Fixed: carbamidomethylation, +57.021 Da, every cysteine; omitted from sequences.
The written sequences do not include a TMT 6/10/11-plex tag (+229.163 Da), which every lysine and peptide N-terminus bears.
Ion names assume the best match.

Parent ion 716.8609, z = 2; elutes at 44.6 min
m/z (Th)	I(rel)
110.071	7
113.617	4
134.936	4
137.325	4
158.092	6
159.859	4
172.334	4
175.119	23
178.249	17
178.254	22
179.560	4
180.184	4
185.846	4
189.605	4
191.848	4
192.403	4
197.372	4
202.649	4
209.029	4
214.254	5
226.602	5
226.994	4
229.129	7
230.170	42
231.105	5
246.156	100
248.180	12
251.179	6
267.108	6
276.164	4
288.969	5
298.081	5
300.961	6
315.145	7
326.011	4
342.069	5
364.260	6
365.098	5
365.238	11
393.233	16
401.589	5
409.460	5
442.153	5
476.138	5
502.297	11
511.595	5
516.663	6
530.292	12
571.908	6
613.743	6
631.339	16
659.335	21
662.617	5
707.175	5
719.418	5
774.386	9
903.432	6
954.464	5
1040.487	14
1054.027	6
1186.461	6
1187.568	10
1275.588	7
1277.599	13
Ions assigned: y_1 175.119; y_2 246.156; y_7 774.386; y_8 903.432; y_9 1040.487; b_1 393.233; b_2 530.292; b_3 659.335; b_8 1187.568; y_1-NH3 158.092; y_2-NH3 229.129; a_1 365.238; a_2 502.297; a_3 631.339; HE internal 267.108; WGA internal 315.145; Imm-H 110.071; whole tag 230.170
Proposed sequence: YHEWGAVDAR
Estimated confidence: 99%
Mods: only the fixed ones
Molecular formula: C62[13C]4H94N17[15N]O18
Mass error: -1.8 ppm
Explained intensity: 55%
Cleavages seen: 5 of 9
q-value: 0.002
Source protein: Beta/gamma crystallin 'Greek key' domain-containing protein (LOC538688, K7DXW4)
Protein positions: 154-163
Protein's organism: Bos taurus
Neutral mass: 1431.707 Da

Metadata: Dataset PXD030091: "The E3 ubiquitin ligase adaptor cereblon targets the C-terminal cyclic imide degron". The study's record names Homo sapiens and Bos taurus. Conditions of this sample: material: eye lens; extract: tryptic peptides, high-pH reversed-phase fraction; fraction: 4. Enzymatic digestion was performed using trypsin. Instrument: Orbitrap Fusion Lumos, HCD.